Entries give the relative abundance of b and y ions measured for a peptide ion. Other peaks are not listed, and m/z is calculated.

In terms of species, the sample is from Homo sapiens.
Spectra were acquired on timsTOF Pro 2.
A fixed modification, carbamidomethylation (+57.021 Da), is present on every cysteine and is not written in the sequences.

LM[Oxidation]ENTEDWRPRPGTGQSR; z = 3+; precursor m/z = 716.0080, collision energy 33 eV
261.127 45 b2
478.257 45 y9^2
605.260 9 b5
649.347 100 y11^2
702.353 10 y7
706.861 33 y12^2
849.329 50 b7
943.449 30 y16^2
1191.510 7 b9

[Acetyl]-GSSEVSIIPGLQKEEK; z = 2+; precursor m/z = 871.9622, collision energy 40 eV
403.146 98 b4
502.214 61 b5
533.293 11 y4
589.246 32 b6
815.415 54 b8
831.457 10 y7
928.510 100 y8
1041.594 23 y9
1154.678 28 y10
1241.710 28 y11
1340.778 43 y12
1467.769 10 b14
1469.821 10 y13

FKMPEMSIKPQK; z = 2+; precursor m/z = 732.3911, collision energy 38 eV
276.171 72 b2
372.224 36 y3
407.211 100 b3
500.319 4 y4
504.264 17 b4
613.403 4 y5
633.307 4 b5
700.435 21 y6
764.347 15 b6
831.476 11 y7
960.518 14 y8
1057.571 42 y9
1092.558 18 b9
1188.612 11 y10
1189.611 33 b10
1316.707 21 y11

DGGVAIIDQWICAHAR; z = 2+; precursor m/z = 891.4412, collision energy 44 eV
230.077 72 b3
246.156 36 y2
329.146 75 b4
383.215 37 y3
400.183 63 b5
454.252 33 y4
513.267 71 b6
614.283 47 y5
626.351 87 b7
727.367 18 y6
741.378 50 b8
913.446 11 y7
1041.505 40 y8
1055.516 18 b10
1156.532 37 y9
1269.616 100 y10
1382.700 18 y11
1453.737 51 y12
1536.726 20 b14

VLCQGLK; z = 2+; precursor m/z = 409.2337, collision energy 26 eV
317.218 68 y3
445.277 35 y4
558.270 12 b5
605.308 100 y5
671.354 19 b6
718.392 79 y6

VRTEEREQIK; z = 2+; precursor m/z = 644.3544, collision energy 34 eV
260.197 49 y2
357.224 52 b3
388.255 21 y3
486.267 66 b4
517.298 25 y4
615.310 100 b5
673.399 52 y5
771.411 38 b6
802.442 93 y6
900.453 34 b7
1032.532 76 y8
1141.596 56 b9